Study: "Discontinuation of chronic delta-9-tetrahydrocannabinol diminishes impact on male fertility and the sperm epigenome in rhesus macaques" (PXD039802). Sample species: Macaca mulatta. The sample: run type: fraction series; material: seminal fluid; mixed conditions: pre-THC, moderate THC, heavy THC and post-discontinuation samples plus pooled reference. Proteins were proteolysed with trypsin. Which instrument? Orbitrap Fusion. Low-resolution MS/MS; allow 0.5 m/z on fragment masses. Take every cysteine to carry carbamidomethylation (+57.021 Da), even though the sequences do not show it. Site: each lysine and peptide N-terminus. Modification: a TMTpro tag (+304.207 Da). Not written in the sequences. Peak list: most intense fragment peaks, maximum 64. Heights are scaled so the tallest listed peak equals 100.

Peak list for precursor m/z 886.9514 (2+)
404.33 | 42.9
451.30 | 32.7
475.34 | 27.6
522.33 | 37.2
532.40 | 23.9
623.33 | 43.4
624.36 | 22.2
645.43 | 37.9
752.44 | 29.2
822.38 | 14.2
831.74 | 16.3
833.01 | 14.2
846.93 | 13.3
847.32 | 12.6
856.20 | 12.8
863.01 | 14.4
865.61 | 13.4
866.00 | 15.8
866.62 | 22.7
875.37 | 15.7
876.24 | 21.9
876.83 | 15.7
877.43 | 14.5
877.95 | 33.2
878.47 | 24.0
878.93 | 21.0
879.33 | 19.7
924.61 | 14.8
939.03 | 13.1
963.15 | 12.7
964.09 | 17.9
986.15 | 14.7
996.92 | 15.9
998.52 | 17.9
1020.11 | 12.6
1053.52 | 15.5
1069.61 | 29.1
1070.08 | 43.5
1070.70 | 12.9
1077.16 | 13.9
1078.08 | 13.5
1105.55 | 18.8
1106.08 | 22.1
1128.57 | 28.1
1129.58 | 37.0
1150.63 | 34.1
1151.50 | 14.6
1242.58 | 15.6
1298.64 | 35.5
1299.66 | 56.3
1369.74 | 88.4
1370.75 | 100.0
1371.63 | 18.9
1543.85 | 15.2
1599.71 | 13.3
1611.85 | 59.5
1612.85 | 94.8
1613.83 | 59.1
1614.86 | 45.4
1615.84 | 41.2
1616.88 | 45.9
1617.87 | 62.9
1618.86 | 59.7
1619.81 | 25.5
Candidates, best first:
#1 VAGLSCEEMGFLR [high]
Modified residues: only the fixed ones
Backbone bonds with an ion: 6 of 12
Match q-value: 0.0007
Observed mass: 1771.888 Da
Residues whose order the peaks leave open: S5-E7, M9-R13
Fragment matches:
ion	m/z
y5	623.33
y6	752.44
y9	1128.57
y11	1298.64
y12	1369.74
b1	404.33
b2	475.34
b3	532.40
b4	645.43
b8	1150.63
parent-H2O 2+	877.95
y5 iso1	624.36
b8 iso1	1151.50